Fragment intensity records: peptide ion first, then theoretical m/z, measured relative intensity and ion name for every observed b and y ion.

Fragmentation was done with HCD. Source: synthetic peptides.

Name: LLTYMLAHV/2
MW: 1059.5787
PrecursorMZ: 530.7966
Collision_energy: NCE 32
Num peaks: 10
118.086 8 y1
227.175 53 b2
255.145 88 y2
326.182 34 y3
328.223 11 b3
439.266 23 y4
570.307 42 y5
733.370 33 y6
834.418 100 y7
947.502 28 y8

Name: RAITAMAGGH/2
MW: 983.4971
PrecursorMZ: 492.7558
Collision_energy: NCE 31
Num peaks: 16
156.077 100 y1
213.098 24 y2
270.120 20 y3
322.681 1 b6 2+
341.157 14 y4
341.230 3 b3
358.200 3 b7 2+
386.710 2 b8 2+
442.277 1 b4
472.197 5 y5
513.314 7 b5
543.234 2 y6
644.355 14 b6
715.392 17 b7
772.413 19 b8
829.435 76 b9

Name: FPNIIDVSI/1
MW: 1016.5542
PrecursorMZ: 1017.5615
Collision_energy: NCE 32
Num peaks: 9
219.134 3 y2
245.128 26 b2
359.171 86 b3
472.255 100 b4
585.340 28 b5
700.366 83 b6
799.435 19 b7
870.493 3 y8
886.467 4 b8

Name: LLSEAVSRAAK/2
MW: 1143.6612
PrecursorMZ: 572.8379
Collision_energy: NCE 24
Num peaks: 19
147.113 17 y1
218.150 6 y2
227.175 33 b2
289.187 4 y3
314.207 8 b3
443.250 5 b4
459.754 70 y9 2+
464.267 4 b9 2+
499.785 4 b10 2+
514.287 4 b5
516.296 31 y10 2+
532.320 20 y5
631.389 23 y6
702.426 29 y7
831.468 13 y8
918.500 100 y9
927.526 7 b9
998.563 25 b10
1031.584 5 y10

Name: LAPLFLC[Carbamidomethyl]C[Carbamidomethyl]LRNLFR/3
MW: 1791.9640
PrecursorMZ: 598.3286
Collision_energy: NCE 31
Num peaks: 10
175.119 3 y1
185.128 8 b2
282.181 1 b3
489.769 1 y7 2+
569.784 11 y8 2+
626.326 22 y9 2+
699.860 100 y10 2+
756.402 42 y11 2+
804.929 53 y12 2+
840.447 4 y13 2+

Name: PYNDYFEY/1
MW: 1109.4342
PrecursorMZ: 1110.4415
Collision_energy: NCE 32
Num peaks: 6
261.123 33 b2
375.166 38 b3
490.193 100 b4
653.257 20 b5
800.325 6 b6
929.368 4 b7

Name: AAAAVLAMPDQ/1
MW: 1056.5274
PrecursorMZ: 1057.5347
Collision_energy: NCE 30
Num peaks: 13
143.081 1 b2
147.076 9 y1
214.119 14 b3
262.103 12 y2
285.156 38 b4
359.156 100 y3
384.224 48 b5
490.197 44 y4
497.308 99 b6
561.234 1 y5
568.345 79 b7
674.318 2 y6
699.386 8 b8

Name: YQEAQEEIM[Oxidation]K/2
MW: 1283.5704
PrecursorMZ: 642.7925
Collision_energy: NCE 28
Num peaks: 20
147.113 7 y1
292.129 87 b2
294.148 17 y2
397.192 1 y6 2+
407.232 11 y3
421.172 24 b3
432.710 1 y7 2+
492.209 7 b4
536.275 12 y4
561.261 10 y9 2+
620.267 3 b5
665.317 19 y5
749.310 2 b6
793.376 18 y6
864.413 42 y7
878.353 2 b7
991.437 2 b8
993.456 100 y8
1121.514 3 y9
1138.472 2 b9

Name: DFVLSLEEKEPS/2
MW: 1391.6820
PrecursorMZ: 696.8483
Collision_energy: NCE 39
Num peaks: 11
106.050 3 y1
203.103 65 y2
263.103 100 b2
362.171 34 b3
460.240 5 y4
475.255 4 b4
562.287 2 b5
589.283 2 y5
718.325 1 y6
918.441 1 y8
1190.594 2 b10

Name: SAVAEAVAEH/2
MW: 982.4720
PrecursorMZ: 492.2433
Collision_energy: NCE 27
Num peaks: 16
156.077 16 y1
159.076 43 b2
258.145 47 b3
285.119 11 y2
329.182 12 b4
356.156 23 y3
363.674 3 y7 2+
413.209 20 y8 2+
455.225 19 y4
458.225 4 b5
526.262 35 y5
529.262 3 b6
628.330 2 b7
655.305 53 y6
726.342 100 y7
825.410 30 y8

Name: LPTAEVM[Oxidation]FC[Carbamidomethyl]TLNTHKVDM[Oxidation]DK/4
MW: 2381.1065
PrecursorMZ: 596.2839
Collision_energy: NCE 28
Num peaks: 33
147.113 7 y1
211.144 9 b2
262.140 2 y2
312.192 2 b3
406.205 2 y10 3+
409.175 10 y3
439.887 2 y11 3+
444.716 3 y7 2+
493.231 15 y12 3+
495.240 6 y8 2+
512.271 25 b5
524.202 6 y4
542.253 11 y13 3+
552.261 60 y9 2+
587.288 8 b15 3+
591.265 11 y14 3+
608.803 26 y10 2+
611.340 74 b6
623.271 9 y5
624.288 5 y15 3+
659.327 100 y11 2+
739.342 86 y12 2+
751.365 10 y6
757.015 16 y19 3+
758.375 51 b7
812.877 94 y13 2+
886.394 12 y14 2+
888.424 7 y7
905.444 11 b8
935.928 3 y15 2+
989.472 2 y8
1103.515 2 y9
1216.599 3 y10

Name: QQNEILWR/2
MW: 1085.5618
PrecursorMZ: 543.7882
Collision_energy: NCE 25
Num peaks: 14
175.119 25 y1
257.124 13 b2
361.198 62 y2
371.167 1 b3
415.730 5 y6 2+
474.282 100 y3
479.759 3 y7 2+
500.210 2 b4
587.366 55 y4
613.294 2 b5
716.409 18 y5
726.378 2 b6
830.452 57 y6
958.510 4 y7

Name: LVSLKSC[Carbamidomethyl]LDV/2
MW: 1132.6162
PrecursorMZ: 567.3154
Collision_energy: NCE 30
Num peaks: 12
118.086 20 y1
213.160 48 b2
233.113 26 y2
300.192 7 b3
508.776 3 b9 2+
721.355 12 y6
788.433 6 b7
834.439 8 y7
901.518 8 b8
921.471 100 y8
1016.544 14 b9
1020.539 11 y9

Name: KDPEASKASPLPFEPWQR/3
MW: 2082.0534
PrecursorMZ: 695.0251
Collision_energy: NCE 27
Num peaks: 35
175.119 6 y1
244.129 28 b2
245.132 8 y3 2+
293.658 2 y4 2+
303.178 2 y2
457.733 6 b9 2+
470.225 3 b4
480.240 68 y7 2+
506.259 5 b10 2+
541.262 6 b5
562.801 39 b11 2+
585.309 8 y9 2+
586.310 40 y4
611.327 3 b12 2+
628.294 6 b6
628.825 4 y10 2+
664.343 3 y11 2+
684.862 3 b13 2+
715.352 14 y5
728.391 3 y12 2+
749.383 9 b14 2+
756.389 3 b7
771.907 4 y13 2+
807.425 9 y14 2+
827.426 4 b8
862.421 12 y6
871.947 3 y15 2+
914.458 17 b9
920.473 99 y16 2+
959.473 100 y7
977.987 23 y17 2+
1124.595 21 b11
1169.610 13 y9
1256.642 6 y10
1327.679 3 y11